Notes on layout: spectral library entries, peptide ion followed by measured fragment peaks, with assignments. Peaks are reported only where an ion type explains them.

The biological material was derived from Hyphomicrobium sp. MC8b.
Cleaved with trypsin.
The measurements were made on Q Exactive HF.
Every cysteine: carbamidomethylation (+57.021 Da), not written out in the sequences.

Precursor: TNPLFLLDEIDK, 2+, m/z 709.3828
120.081 : 37 <imm. F>
129.102 : 18 <y1-H2O+>
130.086 : 10 <y1-NH3+>
147.113 : 15 <y1+>
183.149 : 100 <int. PL-CO>
188.102 : 9 <a2+>
198.087 : 4 <b2-H2O+>
199.071 : 11 <b2-NH3+>
199.180 : 10 <int. LL-CO>
211.144 : 51 <int. PL>
216.098 : 63 <b2+>
227.175 : 14 <int. LL>
229.117 : 10 <int. LD>
233.164 : 14 <int. LF-CO>
245.078 : 15 <int. DE>
261.160 : 19 <int. LF>
262.139 : 28 <y2+>
296.124 : 4 <b3-NH3+>
313.150 : 10 <b3+>
342.200 : 8 <int. LLD>
358.160 : 19 <int. LDE>
358.212 : 37 <int. PLF>
374.244 : 5 <int. LFL>
375.223 : 13 <y3+>
409.206 : 9 <b4-NH3+>
471.244 : 11 <int. LLDE>
486.257 : 4 <y4-H2O+>
504.268 : 19 <y4+>
619.294 : 26 <y5+>
732.377 : 31 <y6+>
845.465 : 33 <y7+>
992.530 : 62 <y8+>
1105.613 : 20 <y9+>
1202.671 : 16 <y10+>
Match confidence: very strong

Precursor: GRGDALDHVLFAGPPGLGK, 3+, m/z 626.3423
155.081 : 9 <int. GP>
186.123 : 4 <y2-H2O+>
187.107 : 10 <y2-NH3+>
204.133 : 12 <y2+>
386.177 : 9 <b4+>
402.688 : 5 <b8-H2O++>
411.695 : 88 <b8++>
422.239 : 4 <y9++>
471.287 : 14 <y5+>
517.771 : 8 <b10++>
568.344 : 26 <y6+>
570.297 : 4 <b6+>
591.311 : 4 <b11++>
685.325 : 100 <b7+>
696.398 : 12 <y8+>
822.387 : 19 <b8+>
843.466 : 10 <y9+>
956.549 : 12 <y10+>
Match confidence: very strong

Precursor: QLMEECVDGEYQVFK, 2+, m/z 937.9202
129.102 : 47 <y1-H2O+>
130.086 : 13 <y1-NH3+>
136.075 : 39 <imm. Y>
147.112 : 31 <y1+>
214.154 : 91 <a2+>
224.139 : 39 <b2-H2O+>
225.123 : 29 <b2-NH3+>
228.136 : 9 <int. QV>
233.095 : 10 <int. ME-CO>
242.149 : 100 <b2+>
259.092 : 28 <int. EE>
261.090 : 57 <int. ME>
292.128 : 47 <int. YQ>
294.180 : 44 <y2+>
302.098 : 13 <int. DGE>
356.164 : 45 <b3-NH3+>
373.191 : 15 <b3+>
390.132 : 11 <int. MEE>
393.249 : 28 <y3+>
465.160 : 12 <int. DGEY>
684.371 : 31 <y5+>
870.428 : 43 <y7+>
985.453 : 46 <y8+>
1084.523 : 26 <y9+>
1244.550 : 37 <y10+>
1373.618 : 13 <y11+>
1633.677 : 13 <y13+>
Match confidence: very strong

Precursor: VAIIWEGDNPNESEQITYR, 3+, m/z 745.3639
158.092 : 15 <y1-NH3+>
159.092 : 32 <imm. W>
171.113 : 81 <b2+>
175.119 : 70 <y1+>
185.128 : 7 <int. AI>
199.180 : 27 <int. II-CO>
212.103 : 33 <int. NP>
227.175 : 8 <int. II>
272.174 : 13 <int. IW-CO>
284.197 : 91 <b3+>
298.212 : 7 <int. AII>
300.170 : 27 <int. IW>
316.130 : 20 <int. WE>
321.154 : 13 <y2-NH3+>
338.181 : 33 <y2+>
341.145 : 29 <int. PNE>
428.176 : 9 <int. PNES>
439.230 : 72 <y3+>
552.316 : 48 <y4+>
618.791 : 15 <y10++>
663.344 : 15 <y5-NH3+>
680.374 : 64 <y5+>
791.416 : 10 <y6-H2O+>
809.413 : 44 <y6+>
896.448 : 100 <y7+>
1007.472 : 26 <y8-H2O+>
1025.487 : 52 <y8+>
1122.513 : 15 <y9-NH3+>
1139.534 : 34 <y9+>
1219.570 : 25 <y10-NH3+>
1236.590 : 56 <y10+>
1350.652 : 45 <y11+>
1522.659 : 7 <y13+>
Match confidence: very strong

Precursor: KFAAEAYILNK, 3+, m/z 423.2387
102.055 : 14 <imm. E>
120.081 : 58 <imm. F>
129.102 : 55 <y1-H2O+>
130.086 : 13 <y1-NH3+>
131.082 : 23 <y2++>
136.076 : 100 <imm. Y>
147.113 : 24 <y1+>
199.180 : 7 <int. IL-CO>
207.112 : 6 <int. AY-CO>
227.175 : 7 <int. IL>
228.134 : 6 <int. LN>
235.106 : 5 <int. AY>
244.130 : 12 <y2-NH3+>
248.175 : 3 <a2+>
249.159 : 13 <int. YI-CO>
259.141 : 5 <b2-NH3+>
261.156 : 55 <y2+>
272.123 : 8 <int. AAE>
277.154 : 7 <int. YI>
329.195 : 3 <b3-H2O+>
343.160 : 3 <int. AAEA>
347.206 : 5 <b3+>
357.213 : 3 <y3-NH3+>
374.239 : 30 <y3+>
418.245 : 12 <b4+>
487.323 : 15 <y4+>
519.290 : 7 <a5+>
547.287 : 9 <b5+>
Match confidence: very strong

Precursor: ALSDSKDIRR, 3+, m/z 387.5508
84.081 : 20 <imm. K-NH3>
86.097 : 100 <imm. L/I>
88.040 : 2 <imm. D>
112.087 : 10 <imm. R-NH3>
157.109 : 4 <y1-H2O+>
157.133 : 68 <a2+>
158.092 : 5 <y1-NH3+>
175.071 : 6 <int. SD-CO>
175.119 : 53 <y1+>
185.129 : 10 <b2+>
198.123 : 2 <int. SK-H2O>
203.067 : 9 <int. SD>
214.143 : 2 <y3-NH3++>
216.135 : 8 <int. SK>
222.656 : 46 <y3++>
280.169 : 5 <y4++>
313.151 : 2 <int. DSK-H2O>
314.194 : 5 <y2-NH3+>
331.161 : 5 <int. DSK>
331.217 : 2 <y2+>
335.701 : 1 <y5-NH3++>
344.215 : 2 <y5++>
378.728 : 2 <y6-H2O++>
379.220 : 9 <y6-NH3++>
427.275 : 9 <y3-NH3+>
436.733 : 4 <y7-NH3++>
444.303 : 6 <y3+>
445.242 : 2 <y7++>
480.249 : 2 <y8-NH3++>
488.761 : 17 <y8++>
542.304 : 16 <y4-NH3+>
559.333 : 4 <y4+>
670.397 : 2 <y5-NH3+>
Match confidence: very strong